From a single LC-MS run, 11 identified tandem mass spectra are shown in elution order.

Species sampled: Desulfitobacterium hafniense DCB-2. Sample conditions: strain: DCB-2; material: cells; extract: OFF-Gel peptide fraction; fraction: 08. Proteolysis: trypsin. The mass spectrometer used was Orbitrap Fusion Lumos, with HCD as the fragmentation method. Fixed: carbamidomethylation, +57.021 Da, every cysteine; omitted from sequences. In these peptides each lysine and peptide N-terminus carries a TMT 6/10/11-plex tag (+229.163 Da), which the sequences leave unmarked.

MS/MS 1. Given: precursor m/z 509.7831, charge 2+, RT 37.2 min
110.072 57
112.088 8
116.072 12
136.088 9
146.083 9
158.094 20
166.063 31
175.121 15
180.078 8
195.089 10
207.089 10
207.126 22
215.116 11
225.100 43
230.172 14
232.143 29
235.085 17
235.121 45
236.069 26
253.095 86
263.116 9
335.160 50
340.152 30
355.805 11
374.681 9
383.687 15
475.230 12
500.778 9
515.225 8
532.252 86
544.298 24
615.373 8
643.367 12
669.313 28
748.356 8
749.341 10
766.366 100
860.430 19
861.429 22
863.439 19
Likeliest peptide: GEQVSGGR
Confidence: 90%
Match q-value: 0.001; Observed mass: 1017.552 Da; Order not fixed by the main ion series: G1-Q3, S5-G6
What each peak is: 112.088 imm R-NH3, 158.094 y1-NH3+, 175.121 y1+, 215.116 y2-NH3+, 230.172 cleaved tag, 232.143 y2+, 500.778 parent-H2O++, 544.298 b3+, 643.367 b4+

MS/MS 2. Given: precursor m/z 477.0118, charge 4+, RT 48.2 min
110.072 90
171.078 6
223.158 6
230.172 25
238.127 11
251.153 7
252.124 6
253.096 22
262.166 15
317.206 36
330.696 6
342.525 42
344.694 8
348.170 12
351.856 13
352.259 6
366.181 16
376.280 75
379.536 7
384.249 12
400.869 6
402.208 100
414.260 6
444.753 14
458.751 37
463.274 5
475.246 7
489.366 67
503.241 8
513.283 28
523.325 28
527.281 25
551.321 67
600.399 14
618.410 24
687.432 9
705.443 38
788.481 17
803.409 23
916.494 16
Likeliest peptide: SPHHDLHM[Oxidation]SELK
Confidence: 99%
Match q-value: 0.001; Observed mass: 1904.018 Da; Order not fixed by the main ion series: none
What each peak is: 110.072 imm H, 223.158 internal-LH-CO, 230.172 cleaved tag, 251.153 internal-LH, 253.096 internal-HD, 317.206 b1+, 344.694 b4++, 351.856 b7+++, 366.181 internal-HDL, 376.280 y1+, 400.869 b8+++, 402.208 b5++, 414.260 b2+, 458.751 b6++, 489.366 y2+, 503.241 internal-HHDL, 523.325 a3+, 527.281 b7++, 551.321 b3+, 600.399 y3-H2O+, 618.410 y3+, 687.432 y4-H2O+, 705.443 y4+, 788.481 y5-CH4SO+, 803.409 b5+, 916.494 b6+

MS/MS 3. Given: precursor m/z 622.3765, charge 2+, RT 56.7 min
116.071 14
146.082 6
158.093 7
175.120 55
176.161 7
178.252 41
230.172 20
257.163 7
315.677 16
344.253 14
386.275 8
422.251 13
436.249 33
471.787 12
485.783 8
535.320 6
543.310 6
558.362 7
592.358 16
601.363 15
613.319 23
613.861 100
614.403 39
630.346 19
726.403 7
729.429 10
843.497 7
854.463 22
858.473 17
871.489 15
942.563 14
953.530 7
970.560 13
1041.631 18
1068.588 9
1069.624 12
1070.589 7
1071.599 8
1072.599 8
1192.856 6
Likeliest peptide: REDLQVVR
Confidence: 99%
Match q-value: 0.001; Observed mass: 1242.738 Da; Order not fixed by the main ion series: L4-Q5
What each peak is: 158.093 y1-NH3+, 175.120 y1+, 230.172 cleaved tag, 257.163 y2-NH3+, 386.275 b1+, 436.249 b5++, 485.783 b6++, 535.320 b7++, 613.319 b3-NH3+, 613.861 parent-NH3++, 614.403 y5+, 630.346 b3+, 726.403 b4-NH3+, 729.429 y6+, 843.497 a5+, 854.463 b5-NH3+, 858.473 y7+, 871.489 b5+, 942.563 a6+, 953.530 b6-NH3+, 970.560 b6+, 1041.631 a7+, 1069.624 b7+

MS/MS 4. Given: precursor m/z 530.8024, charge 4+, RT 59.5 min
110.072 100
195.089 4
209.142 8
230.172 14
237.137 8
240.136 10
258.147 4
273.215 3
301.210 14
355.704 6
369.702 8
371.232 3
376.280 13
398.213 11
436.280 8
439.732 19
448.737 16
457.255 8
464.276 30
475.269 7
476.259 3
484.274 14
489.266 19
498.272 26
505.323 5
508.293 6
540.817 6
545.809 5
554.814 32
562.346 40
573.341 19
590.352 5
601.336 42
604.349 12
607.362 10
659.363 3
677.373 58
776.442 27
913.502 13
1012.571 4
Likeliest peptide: AYHHGTVLVHVDGEK
Confidence: 99%
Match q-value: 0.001; Observed mass: 2119.180 Da; Order not fixed by the main ion series: none
What each peak is: 110.072 imm H, 195.089 internal-HG, 209.142 internal-VH-CO, 230.172 cleaved tag, 237.137 internal-VH, 240.136 internal-GTV-H2O, 258.147 internal-GTV, 273.215 a1+, 301.210 b1+, 369.702 b4++, 371.232 internal-GTVL, 376.280 y1+, 398.213 b5++, 436.280 a2+, 439.732 b6-H2O++, 448.737 b6++, 457.255 y6++, 464.276 b2+, 489.266 b7-H2O++, 498.272 b7++, 505.323 y2+, 545.809 b8-H2O++, 554.814 b8++, 562.346 y3+, 573.341 a3+, 601.336 b3+, 604.349 b9++, 659.363 y4-H2O+, 677.373 y4+, 776.442 y5+, 913.502 y6+, 1012.571 y7+

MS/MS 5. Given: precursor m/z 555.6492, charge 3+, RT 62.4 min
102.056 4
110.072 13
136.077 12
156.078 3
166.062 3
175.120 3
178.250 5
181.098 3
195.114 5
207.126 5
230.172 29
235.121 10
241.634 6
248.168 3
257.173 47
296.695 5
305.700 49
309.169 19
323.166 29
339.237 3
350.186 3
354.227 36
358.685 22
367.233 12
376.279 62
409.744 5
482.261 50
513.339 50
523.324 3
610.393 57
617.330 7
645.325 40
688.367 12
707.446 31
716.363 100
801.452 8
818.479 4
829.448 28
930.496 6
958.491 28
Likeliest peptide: HDYAIEPPHK
Confidence: 99%
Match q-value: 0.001; Observed mass: 1663.926 Da; Order not fixed by the main ion series: none
What each peak is: 102.056 imm E, 110.072 imm H, 136.077 imm Y, 195.114 internal-PP, 207.126 internal-PH-CO, 230.172 cleaved tag, 235.121 internal-PH, 241.634 b2++, 257.173 y2++, 305.700 y3++, 323.166 b3++, 339.237 a1+, 354.227 y4++, 358.685 b4++, 367.233 b1+, 376.279 y1+, 409.744 y5-H2O++, 482.261 b2+, 513.339 y2+, 610.393 y3+, 617.330 a3+, 645.325 b3+, 688.367 a4+, 707.446 y4+, 716.363 b4+, 801.452 a5+, 818.479 y5-H2O+, 829.448 b5+, 930.496 a6+, 958.491 b6+

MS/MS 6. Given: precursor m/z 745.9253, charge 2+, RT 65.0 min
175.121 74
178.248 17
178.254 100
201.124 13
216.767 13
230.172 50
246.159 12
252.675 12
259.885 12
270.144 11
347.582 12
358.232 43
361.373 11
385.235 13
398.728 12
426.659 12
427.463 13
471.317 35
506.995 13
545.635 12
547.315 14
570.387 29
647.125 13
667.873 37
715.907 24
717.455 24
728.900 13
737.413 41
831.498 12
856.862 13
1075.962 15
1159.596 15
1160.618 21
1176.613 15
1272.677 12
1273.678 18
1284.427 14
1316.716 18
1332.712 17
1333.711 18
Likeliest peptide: QIVFNEEARR
Confidence: 99%
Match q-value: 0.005; Observed mass: 1489.836 Da; Order not fixed by the main ion series: E6-A8
What each peak is: 175.121 y1+, 230.172 cleaved tag, 358.232 b1+, 385.235 y3-NH3+, 471.317 b2+, 570.387 b3+, 717.455 b4+, 737.413 parent-NH3++, 831.498 b5+, 1160.618 b8+, 1316.716 b9+

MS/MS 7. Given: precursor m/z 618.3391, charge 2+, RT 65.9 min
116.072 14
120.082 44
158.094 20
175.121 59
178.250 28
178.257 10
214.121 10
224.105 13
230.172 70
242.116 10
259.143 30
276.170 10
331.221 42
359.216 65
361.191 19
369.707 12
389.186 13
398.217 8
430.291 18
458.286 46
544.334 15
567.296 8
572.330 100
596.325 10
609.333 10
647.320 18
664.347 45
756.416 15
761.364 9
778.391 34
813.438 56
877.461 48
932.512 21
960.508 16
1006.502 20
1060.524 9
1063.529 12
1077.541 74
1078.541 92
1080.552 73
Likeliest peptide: EVNPSGFTR
Confidence: 99%
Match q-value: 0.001; Observed mass: 1234.664 Da; Order not fixed by the main ion series: none
What each peak is: 120.082 imm F, 158.094 y1-NH3+, 175.121 y1+, 214.121 internal-VN, 224.105 internal-PSG-H2O, 230.172 cleaved tag, 242.116 internal-PSG, 259.143 y2-NH3+, 276.170 y2+, 331.221 a1+, 359.216 b1+, 389.186 internal-PSGF, 430.291 a2+, 458.286 b2+, 544.334 a3+, 567.296 y5+, 572.330 b3+, 609.333 parent-H2O++, 647.320 y6-NH3+, 664.347 y6+, 756.416 b5+, 761.364 y7-NH3+, 778.391 y7+, 813.438 b6+, 877.461 y8+, 932.512 a7+, 960.508 b7+

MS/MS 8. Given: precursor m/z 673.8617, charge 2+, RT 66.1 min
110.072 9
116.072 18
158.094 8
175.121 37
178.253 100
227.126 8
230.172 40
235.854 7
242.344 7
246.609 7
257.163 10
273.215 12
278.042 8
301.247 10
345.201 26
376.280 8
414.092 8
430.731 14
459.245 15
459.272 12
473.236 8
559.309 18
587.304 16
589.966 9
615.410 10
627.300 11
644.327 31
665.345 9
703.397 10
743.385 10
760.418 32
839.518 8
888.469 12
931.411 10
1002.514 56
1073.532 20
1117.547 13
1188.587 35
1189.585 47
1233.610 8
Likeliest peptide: DNQGPFGGAVR
Confidence: 99%
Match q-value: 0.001; Observed mass: 1345.709 Da; Order not fixed by the main ion series: P5-F6, G7-A9
What each peak is: 158.094 y1-NH3+, 175.121 y1+, 230.172 cleaved tag, 257.163 y2-NH3+, 345.201 b1+, 459.245 b2+, 459.272 y5+, 559.309 a3+, 587.304 b3+, 627.300 b4-NH3+, 644.327 b4+, 665.345 parent-NH3++, 703.397 y7+, 743.385 y8-NH3+, 760.418 y8+, 888.469 y9+, 1002.514 y10+, 1073.532 b9+

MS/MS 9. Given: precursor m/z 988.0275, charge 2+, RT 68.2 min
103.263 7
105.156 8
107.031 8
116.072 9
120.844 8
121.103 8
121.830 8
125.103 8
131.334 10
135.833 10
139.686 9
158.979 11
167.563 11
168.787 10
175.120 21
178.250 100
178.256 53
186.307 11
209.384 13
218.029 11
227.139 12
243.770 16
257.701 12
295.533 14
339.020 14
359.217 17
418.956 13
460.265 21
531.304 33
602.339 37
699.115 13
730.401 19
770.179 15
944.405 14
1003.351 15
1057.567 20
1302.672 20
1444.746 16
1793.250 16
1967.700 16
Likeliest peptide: ETAAAGSTGPTGSVSPLSR
Confidence: 90%
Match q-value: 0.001; Observed mass: 1974.040 Da; Order not fixed by the main ion series: S7-T8, G9-S18
What each peak is: 175.120 y1+, 359.217 b1+, 460.265 b2+, 531.304 b3+, 602.339 b4+, 730.401 b6+, 1057.567 y11+, 1302.672 y14+, 1444.746 y16+

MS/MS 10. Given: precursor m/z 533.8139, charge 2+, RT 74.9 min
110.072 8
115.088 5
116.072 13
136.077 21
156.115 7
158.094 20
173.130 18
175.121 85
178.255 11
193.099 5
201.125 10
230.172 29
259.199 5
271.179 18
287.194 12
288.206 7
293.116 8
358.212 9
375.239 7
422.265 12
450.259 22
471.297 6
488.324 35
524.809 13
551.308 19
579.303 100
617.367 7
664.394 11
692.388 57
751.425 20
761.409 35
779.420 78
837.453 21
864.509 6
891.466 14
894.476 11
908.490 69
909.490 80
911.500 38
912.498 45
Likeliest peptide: GYELSIR
Confidence: 99%
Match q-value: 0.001; Observed mass: 1065.613 Da; Order not fixed by the main ion series: none
What each peak is: 136.077 imm Y, 158.094 y1-NH3+, 173.130 internal-LS-CO, 175.121 y1+, 201.125 internal-LS, 230.172 cleaved tag, 259.199 a1+, 271.179 y2-NH3+, 287.194 b1+, 288.206 y2+, 293.116 internal-YE, 358.212 y3-NH3+, 375.239 y3+, 422.265 a2+, 450.259 b2+, 471.297 y4-NH3+, 488.324 y4+, 524.809 parent-H2O++, 551.308 a3+, 579.303 b3+, 617.367 y5+, 664.394 a4+, 692.388 b4+, 751.425 a5+, 761.409 b5-H2O+, 779.420 b5+

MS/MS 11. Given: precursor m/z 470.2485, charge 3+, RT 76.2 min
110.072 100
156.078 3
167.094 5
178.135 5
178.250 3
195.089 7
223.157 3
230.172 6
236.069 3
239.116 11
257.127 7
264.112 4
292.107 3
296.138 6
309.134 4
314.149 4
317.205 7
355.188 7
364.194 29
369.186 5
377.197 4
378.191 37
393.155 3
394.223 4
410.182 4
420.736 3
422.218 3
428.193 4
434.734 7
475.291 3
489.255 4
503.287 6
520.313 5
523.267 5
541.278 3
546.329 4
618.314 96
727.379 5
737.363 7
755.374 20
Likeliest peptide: SWDHLINGHT
Confidence: 99%
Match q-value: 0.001; Observed mass: 1407.724 Da; Order not fixed by the main ion series: H9-T10
What each peak is: 110.072 imm H, 167.094 internal-GH-CO, 195.089 internal-GH, 230.172 cleaved tag, 239.116 y2-H2O+, 257.127 y2+, 296.138 y3-H2O+, 309.134 internal-NGH, 314.149 y3+, 317.205 b1+, 369.186 b4-H2O++, 378.191 b4++, 410.182 y4-H2O+, 422.218 internal-INGH, 428.193 y4+, 434.734 b5++, 475.291 a2+, 503.287 b2+, 523.267 y5-H2O+, 541.278 y5+, 618.314 b3+, 727.379 a4+, 737.363 b4-H2O+, 755.374 b4+